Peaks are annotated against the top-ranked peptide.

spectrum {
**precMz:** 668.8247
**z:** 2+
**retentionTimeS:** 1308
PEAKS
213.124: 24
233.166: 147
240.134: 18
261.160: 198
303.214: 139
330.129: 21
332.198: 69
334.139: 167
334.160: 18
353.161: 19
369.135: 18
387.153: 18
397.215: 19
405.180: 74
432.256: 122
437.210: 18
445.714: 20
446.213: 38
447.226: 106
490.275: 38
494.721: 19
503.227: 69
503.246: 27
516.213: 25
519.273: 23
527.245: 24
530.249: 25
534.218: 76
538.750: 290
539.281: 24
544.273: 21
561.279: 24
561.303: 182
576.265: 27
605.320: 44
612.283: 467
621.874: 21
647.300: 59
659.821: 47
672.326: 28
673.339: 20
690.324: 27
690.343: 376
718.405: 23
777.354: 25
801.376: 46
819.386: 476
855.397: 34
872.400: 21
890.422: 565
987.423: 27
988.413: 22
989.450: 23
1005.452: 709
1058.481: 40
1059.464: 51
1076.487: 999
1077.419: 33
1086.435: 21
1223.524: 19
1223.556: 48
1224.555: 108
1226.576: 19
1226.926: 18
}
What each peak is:
y9	1076.49
y8	1005.45
y10^2+	612.28
y5	690.34
y9^2+	538.75
b2	261.16
y4	561.30
a2	233.17
y2	303.21
y3	432.26
b3	332.20
y8^2+	503.23
b6	647.30
y9-17	1059.46
y10	1223.56
precursor-18^2+	659.82
y9-18	1058.48
y5-18	672.33
y8-17	988.41
y4-17	544.27
y8-17^2+	494.72
int. AEAD	387.15
Assignment: LFAEADEEEKR
Assignment confidence: 99%
Formula: C57H89N15O22; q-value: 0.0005; Precursor neutral mass: 1335.635 Da; Residues whose order the peaks leave open: E4-D6, K10-R11

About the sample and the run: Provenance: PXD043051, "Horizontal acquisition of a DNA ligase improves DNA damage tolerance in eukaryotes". The sample derives from Adineta vaga. Recorded for this sample: material: whole animal soluble protein extract. Protease used: trypsin. Source instrument: timsTOF Pro.